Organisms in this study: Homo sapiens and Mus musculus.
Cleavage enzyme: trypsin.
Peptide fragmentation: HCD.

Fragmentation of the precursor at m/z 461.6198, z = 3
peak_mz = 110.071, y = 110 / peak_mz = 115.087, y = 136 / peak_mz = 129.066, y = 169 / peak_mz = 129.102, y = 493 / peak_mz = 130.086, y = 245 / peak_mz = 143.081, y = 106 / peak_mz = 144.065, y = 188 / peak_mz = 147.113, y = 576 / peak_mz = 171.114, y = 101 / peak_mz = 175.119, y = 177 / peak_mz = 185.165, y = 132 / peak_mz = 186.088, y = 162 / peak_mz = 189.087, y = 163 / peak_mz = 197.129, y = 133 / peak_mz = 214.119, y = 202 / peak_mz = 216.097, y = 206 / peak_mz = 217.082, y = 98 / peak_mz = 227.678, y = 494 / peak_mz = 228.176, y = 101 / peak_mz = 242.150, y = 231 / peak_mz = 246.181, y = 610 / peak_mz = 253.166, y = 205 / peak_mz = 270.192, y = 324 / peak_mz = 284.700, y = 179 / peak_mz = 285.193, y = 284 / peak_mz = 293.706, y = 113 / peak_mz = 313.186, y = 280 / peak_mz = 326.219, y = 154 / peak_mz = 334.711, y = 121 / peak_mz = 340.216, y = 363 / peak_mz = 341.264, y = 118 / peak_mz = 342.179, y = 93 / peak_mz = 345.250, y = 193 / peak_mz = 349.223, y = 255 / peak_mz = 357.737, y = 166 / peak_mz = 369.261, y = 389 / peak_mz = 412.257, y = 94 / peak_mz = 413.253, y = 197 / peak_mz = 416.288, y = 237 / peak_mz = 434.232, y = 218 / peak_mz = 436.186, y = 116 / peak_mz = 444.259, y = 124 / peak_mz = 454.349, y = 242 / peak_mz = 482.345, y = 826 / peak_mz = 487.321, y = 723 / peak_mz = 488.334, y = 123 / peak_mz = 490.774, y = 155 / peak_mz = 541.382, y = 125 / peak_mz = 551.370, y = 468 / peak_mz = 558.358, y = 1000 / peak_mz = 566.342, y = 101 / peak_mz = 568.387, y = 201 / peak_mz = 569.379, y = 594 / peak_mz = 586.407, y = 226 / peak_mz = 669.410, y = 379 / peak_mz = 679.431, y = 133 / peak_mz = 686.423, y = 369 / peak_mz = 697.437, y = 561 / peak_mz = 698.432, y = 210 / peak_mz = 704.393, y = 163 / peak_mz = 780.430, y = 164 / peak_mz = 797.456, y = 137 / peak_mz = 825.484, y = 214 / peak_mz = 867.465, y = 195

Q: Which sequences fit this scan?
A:
  IRVLSQQAAAVVK (confidence 0.99)

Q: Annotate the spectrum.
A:
147.113 y1
246.181 y2
345.250 y3
416.288 y4
487.321 y5
558.358 y6
686.423 y7
270.192 b2
369.261 b3
482.345 b4
569.379 b5
285.193 b5++
697.437 b6
349.223 b6++
825.484 b7
413.253 b7++
129.102 y1-H2O
130.086 y1-NH3
797.456 y8-NH3
253.166 b2-NH3
551.370 b5-H2O
679.431 b6-H2O
340.216 b6-H2O++
341.264 a3
454.349 a4
541.382 a5
115.087 int(AA-CO)
143.081 int(AA)
171.114 int(AV)
214.119 int(AAA)
216.097 int(SQ)
242.150 int(AAV)
313.186 int(AAAV)
342.179 int(QAAA)

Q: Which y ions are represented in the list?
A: y1, y2, y3, y4, y5, y6 and y7.